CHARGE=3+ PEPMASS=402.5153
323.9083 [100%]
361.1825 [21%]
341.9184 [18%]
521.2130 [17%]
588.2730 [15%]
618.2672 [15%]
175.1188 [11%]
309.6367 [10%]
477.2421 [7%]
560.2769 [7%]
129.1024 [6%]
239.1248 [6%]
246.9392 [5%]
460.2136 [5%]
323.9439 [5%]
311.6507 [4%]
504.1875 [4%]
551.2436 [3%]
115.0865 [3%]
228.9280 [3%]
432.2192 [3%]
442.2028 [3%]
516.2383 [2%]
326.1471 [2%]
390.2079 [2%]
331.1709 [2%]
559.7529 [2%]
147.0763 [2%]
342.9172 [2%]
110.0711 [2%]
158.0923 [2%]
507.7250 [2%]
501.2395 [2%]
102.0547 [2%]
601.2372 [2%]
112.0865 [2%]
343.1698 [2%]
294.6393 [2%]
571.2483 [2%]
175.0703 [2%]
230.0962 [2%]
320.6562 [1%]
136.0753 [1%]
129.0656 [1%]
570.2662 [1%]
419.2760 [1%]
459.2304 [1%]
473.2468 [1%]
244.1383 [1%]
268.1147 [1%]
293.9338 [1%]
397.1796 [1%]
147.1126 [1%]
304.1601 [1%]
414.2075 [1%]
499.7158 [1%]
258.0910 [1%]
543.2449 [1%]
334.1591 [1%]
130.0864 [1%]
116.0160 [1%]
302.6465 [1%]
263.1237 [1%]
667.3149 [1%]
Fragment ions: 102.0547 E immonium | 112.0865 R-NH3 immonium | 147.0763 a2 | 158.0923 y1-NH3 | 175.0703 b2 | 175.1188 y1 | 294.6393 b5++ | 304.1601 y2 | 309.6367 y5++ | 331.1709 b3 | 334.1591 b6-H2O++ | 343.1698 b6++ | 361.1825 y3 | 414.2075 int. REQ | 432.2192 a4 | 442.2028 b4-H2O | 460.2136 b4 | 501.2395 int. SREQ | 504.1875 y4-NH3 | 507.7250 y8-NH3++ | 516.2383 y8++ | 521.2130 y4 | 551.2436 y9-NH3++ | 559.7529 y9++ | 560.2769 a5 | 570.2662 b5-H2O | 571.2483 b5-NH3 | 588.2730 b5 | 601.2372 y5-NH3 | 618.2672 y5 | 667.3149 b6-H2O
Peptide matches:
#1 SSREQPC[Carbamidomethyl]GER 99%
Modified residues: carbamidomethylation on C7 | Chemical formula: C45H76N18O19S | Monoisotopic mass: 1204.5255 Da | Precursor mass error: -1.2 ppm | Residues the ladder does not order: none

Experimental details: Tandem mass spectra were obtained by HCD. The sample consists of synthetic peptides.